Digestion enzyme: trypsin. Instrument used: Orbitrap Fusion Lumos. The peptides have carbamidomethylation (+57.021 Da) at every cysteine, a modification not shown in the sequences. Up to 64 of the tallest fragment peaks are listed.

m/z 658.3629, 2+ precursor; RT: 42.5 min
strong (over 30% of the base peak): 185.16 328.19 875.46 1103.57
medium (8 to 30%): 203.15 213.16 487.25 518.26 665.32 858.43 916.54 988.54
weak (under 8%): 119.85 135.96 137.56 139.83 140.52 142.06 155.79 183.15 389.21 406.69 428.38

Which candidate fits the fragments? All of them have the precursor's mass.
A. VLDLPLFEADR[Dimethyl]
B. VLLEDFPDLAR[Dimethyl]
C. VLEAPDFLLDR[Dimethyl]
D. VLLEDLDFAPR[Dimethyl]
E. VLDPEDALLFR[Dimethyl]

Option: A; peptide: VLDLPLFEADR[Dimethyl].

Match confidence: fairly confident, 90%
Assignments: a(2) (185.16) | y(1) (203.15) | b(2) (213.16) | b(3) (328.19) | y(3) (389.21) | int. PLFE (487.25) | y(4) (518.26) | y(5) (665.32) | y(7)-NH3 (858.43) | y(7) (875.46) | y(8) (988.54) | y(9) (1103.57)